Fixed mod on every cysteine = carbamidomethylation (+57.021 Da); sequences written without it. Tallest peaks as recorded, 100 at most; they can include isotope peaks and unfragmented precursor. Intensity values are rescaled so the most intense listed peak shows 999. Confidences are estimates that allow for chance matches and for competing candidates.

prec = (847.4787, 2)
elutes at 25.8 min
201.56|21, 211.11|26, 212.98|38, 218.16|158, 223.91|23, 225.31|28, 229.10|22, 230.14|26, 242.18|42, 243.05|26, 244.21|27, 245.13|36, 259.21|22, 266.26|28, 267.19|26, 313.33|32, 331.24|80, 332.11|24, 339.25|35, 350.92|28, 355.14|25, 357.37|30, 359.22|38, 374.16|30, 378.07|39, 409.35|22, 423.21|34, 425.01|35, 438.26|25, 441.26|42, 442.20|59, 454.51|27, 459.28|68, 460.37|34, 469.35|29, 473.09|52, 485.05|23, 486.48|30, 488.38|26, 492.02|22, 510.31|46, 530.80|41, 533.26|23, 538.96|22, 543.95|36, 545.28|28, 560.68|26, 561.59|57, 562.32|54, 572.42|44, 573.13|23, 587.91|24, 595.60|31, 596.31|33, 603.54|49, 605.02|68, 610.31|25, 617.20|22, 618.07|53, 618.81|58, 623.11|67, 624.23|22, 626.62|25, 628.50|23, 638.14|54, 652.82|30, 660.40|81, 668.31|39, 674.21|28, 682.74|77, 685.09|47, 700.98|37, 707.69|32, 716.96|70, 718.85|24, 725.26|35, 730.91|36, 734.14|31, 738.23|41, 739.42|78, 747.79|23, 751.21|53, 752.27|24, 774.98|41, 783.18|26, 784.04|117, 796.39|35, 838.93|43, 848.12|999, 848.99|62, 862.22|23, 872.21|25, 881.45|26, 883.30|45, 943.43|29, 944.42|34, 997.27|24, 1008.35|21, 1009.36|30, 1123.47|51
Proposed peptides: {"KVEEHKEELIQLAK": "99%"}
Modifications: none | Formula: C75H128N20O24 | Monoisotopic mass: 1692.9410 Da | Error: +1.1 ppm | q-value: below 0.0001 | Taxon: Bacillus subtilis | Observed mass: 1692.943 Da
What each peak is: 211.11 b2-NH3, 218.16 y2, 331.24 y3, 339.25 b3-H2O, 459.28 y4, 572.42 y5, 623.11 b5, 624.23 b5 iso1, 751.21 b6, 752.27 b6 iso1, 943.43 y8, 1009.36 b8

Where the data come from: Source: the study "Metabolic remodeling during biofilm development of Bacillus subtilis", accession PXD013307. Species: Bacillus subtilis subsp. subtilis NCIB 3610 = ATCC 6051 = DSM 10. Sample conditions: strain: NCIB 3610; material: pellicle biofilm cells; time: 28 h. Digestion protease: trypsin. The method of fragmentation was HCD. Fragment m/z values are accurate only to about 0.5.